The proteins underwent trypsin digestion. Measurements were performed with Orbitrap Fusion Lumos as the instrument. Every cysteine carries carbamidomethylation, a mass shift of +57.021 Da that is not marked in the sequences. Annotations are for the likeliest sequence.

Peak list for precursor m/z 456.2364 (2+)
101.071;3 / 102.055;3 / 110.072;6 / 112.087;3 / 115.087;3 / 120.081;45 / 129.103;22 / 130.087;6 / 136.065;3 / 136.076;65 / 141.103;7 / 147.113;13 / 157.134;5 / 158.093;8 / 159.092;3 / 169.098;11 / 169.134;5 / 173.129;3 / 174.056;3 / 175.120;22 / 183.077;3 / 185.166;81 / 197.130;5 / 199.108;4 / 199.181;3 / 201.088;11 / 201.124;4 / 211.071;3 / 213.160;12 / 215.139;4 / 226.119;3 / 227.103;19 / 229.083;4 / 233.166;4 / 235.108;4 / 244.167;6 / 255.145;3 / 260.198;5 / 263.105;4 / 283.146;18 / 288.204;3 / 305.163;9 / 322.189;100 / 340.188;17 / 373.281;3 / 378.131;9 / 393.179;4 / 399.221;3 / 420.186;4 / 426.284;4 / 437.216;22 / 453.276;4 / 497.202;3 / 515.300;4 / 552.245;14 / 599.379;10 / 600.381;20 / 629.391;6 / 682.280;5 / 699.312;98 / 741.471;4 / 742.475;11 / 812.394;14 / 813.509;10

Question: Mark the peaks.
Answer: {"175.120": "y1", "322.189": "y2", "437.216": "y3", "552.245": "y4", "699.312": "y5", "812.394": "y6", "213.160": "b2", "158.093": "y1-NH3", "305.163": "y2-NH3", "420.186": "y3-NH3", "682.280": "y5-NH3", "185.166": "a2", "235.108": "int FD-CO", "263.105": "int FD", "378.131": "int FDD", "112.087": "imm. R-NH3", "120.081": "imm. F"}

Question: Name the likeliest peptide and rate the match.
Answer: VIFDDFR
Match probability: 99%
Competing matches: none

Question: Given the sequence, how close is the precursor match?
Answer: Compared with the calculated m/z (456.2347), the error amounts to +3.7 ppm.

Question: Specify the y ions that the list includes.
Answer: y1, y2, y3, y4, y5 and y6.